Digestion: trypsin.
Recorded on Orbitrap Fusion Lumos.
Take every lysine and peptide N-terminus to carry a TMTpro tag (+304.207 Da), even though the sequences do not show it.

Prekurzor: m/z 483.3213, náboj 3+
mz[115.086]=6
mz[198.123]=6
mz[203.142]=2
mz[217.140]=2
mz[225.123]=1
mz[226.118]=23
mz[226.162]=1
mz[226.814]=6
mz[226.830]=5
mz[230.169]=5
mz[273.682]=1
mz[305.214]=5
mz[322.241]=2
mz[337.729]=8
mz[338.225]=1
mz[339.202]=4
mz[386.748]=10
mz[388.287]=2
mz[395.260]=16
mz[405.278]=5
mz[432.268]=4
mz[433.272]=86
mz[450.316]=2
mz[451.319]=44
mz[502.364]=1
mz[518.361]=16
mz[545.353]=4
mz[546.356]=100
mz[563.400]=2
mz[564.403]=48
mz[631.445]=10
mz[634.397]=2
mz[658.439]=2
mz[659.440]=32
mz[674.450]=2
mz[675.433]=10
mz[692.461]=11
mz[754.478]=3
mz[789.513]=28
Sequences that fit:
* QLIPQLK (99%)
PTMs: only the fixed ones
Chemical formula: C55[13C]14H120N12[15N]4O16
Monoisotopic mass: 1446.9419 Da
Mass error: +0.1 ppm
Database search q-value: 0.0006
Precursor neutral mass: 1446.942 Da
Annotation: 546.356 b2, 433.272 b1, 564.403 y2, 451.319 y1, 659.440 b3, 789.513 y4, 226.118 PQ internal, 395.260 y4++, 518.361 a2, 692.461 y3, 675.433 y3-NH3, 631.445 a3, 386.748 y4-NH3++, 198.123 PQ-CO internal, 405.278 a1, 305.214 whole tag, 339.202 IPQ internal, 674.450 y3-H2O, 226.162 y1++